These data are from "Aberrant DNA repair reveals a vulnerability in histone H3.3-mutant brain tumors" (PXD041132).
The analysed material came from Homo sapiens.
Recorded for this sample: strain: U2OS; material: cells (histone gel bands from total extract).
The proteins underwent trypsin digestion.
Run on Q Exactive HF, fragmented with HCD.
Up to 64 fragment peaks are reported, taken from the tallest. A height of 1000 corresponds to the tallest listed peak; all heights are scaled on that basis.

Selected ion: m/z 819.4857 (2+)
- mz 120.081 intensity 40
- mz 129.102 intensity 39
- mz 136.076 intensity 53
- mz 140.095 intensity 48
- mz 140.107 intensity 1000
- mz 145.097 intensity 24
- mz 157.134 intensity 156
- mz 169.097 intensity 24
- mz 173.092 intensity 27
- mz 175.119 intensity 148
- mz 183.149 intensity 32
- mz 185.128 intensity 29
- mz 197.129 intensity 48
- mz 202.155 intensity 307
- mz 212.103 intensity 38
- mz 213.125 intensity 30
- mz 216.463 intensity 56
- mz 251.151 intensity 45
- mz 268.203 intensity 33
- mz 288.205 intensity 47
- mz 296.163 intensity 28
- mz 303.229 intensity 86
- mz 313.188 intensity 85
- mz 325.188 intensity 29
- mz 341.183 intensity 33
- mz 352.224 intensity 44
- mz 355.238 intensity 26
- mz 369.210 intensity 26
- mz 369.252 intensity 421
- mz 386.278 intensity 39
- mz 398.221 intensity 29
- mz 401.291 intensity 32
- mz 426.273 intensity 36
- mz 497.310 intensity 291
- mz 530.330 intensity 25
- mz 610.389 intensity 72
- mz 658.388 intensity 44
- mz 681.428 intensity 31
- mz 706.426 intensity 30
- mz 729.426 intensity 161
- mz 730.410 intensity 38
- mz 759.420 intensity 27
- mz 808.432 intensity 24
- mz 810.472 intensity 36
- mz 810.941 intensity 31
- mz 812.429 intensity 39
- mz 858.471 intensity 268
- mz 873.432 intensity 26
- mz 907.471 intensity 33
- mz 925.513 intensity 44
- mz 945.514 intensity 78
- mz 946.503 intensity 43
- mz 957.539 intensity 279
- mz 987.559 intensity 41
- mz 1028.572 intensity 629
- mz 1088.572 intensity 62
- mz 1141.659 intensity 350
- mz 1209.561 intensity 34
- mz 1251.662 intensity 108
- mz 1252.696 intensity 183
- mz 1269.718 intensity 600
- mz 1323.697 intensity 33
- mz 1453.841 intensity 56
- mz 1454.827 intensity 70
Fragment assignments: y1 (175.119) | y2 (288.205) | y3 (401.291) | y4 (530.330) | y5 (658.388) | y6 (729.426) | y7 (858.471) | y8 (957.539) | y9 (1028.572) | y10 (1141.659) | y11 (1269.718) | y12 (1453.841) | b2 (369.252) | b3 (497.310) | b4 (610.389) | b5 (681.428) | y11-NH3 (1252.696) | b2-NH3 (352.224) | a1 (157.134) | p-H2O++ (810.472) | internal IA (185.128) | internal K[Propionyl]Q (313.188) | internal K[Propionyl]QI (426.273)
Top hit: K[Propionyl]K[Propionyl]QIAVEAQEILR
Certainty: fairly confident, 90%
Alternatives: none found
Chemical formula: C73H128N20O22
Calculated monoisotopic mass: 1636.9512 Da
Mass error: +3.4 ppm
Backbone bonds with an ion: 12 of 12
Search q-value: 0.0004
Protein match: Flotillin-2 (FLOT2, Q14254)
Protein positions: 265-277
Observed mass: 1636.957 Da
Residues whose order the peaks leave open: none